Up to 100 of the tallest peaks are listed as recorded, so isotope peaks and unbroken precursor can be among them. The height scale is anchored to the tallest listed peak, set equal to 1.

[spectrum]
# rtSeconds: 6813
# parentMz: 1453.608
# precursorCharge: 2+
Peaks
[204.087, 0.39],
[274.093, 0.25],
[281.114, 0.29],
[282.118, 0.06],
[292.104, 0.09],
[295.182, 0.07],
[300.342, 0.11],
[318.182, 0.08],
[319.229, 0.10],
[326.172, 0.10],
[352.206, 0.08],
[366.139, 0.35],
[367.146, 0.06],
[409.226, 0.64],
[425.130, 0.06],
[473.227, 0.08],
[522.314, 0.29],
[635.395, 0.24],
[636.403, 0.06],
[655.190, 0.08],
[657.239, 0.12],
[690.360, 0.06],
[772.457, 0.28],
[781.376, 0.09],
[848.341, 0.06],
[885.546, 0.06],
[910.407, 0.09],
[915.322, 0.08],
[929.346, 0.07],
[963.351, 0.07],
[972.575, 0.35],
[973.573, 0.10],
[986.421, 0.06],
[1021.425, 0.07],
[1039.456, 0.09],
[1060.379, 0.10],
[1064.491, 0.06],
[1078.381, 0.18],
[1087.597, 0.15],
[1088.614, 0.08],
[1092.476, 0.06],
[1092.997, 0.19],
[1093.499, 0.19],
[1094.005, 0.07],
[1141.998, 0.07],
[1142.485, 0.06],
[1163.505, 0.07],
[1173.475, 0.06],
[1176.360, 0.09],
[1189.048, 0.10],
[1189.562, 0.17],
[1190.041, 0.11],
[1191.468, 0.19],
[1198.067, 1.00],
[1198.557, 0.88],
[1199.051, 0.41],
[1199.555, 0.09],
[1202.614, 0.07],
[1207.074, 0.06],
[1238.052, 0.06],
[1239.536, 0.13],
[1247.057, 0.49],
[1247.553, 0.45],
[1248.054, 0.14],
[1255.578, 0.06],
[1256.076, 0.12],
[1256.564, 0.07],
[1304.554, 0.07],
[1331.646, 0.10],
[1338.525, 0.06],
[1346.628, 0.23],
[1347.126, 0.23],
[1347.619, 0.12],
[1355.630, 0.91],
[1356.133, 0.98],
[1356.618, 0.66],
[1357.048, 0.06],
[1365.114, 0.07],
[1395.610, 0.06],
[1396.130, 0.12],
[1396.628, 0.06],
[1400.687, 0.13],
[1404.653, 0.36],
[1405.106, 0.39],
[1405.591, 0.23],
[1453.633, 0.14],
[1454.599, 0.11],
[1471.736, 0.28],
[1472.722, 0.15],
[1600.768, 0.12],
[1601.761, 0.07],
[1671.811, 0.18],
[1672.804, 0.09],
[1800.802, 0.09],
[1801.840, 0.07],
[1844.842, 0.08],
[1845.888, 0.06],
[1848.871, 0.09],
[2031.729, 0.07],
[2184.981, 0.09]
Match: SLDPLGS[+79.9663]EEEAEAS[+79.9663]EDDSLHLLGGGGR[+6.0201] [moderate] or S[+79.9663]LDPLGSEEEAEAS[+79.9663]EDDSLHLLGGGGR[+6.0201] [very low]
From protein: Periodic tryptophan protein 2 homolog (PWP2, Q15269); Species: Homo sapiens
Identified fragments, assuming the first:
295.18 y3
352.21 y4
409.23 y5
522.31 y6
635.40 y7
772.46 y8
885.55 y9
972.58 y10
1087.60 y11
1202.61 y12
1331.65 y13
1400.69 y14-H3PO4
1471.74 y15-H3PO4
1600.77 y16-H3PO4
1671.81 y17-H3PO4
1142.00 y22-H3PO4^2
1247.06 y24-H3PO4^2
1304.55 y25-H3PO4^2
781.38 b8-H3PO4
910.41 b9-H3PO4
1039.46 b10-H3PO4
1239.54 b12-H3PO4
326.17 internal LDP
636.40 y7 isotope
973.57 y10 isotope
1247.55 y24-H3PO4^2 isotope
1248.05 y24-H3PO4^2 2nd isotope
1601.76 y16-H3PO4 isotope
1672.80 y17-H3PO4 isotope

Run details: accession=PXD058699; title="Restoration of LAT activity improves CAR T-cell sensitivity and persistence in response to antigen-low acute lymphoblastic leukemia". This sample is of Homo sapiens origin. Recorded for this sample: strain: Jurkat (CD22BBz CAR clone) co-incubated with NALM6; material: cells; time: 15 min co-incubation; extract: phosphopeptides (TiO2 and Fe-NTA enrichment); fraction: high pH fraction 6. Protein digestion was performed with trypsin. Note that the data were acquired on Q Exactive HF-X with HCD fragmentation.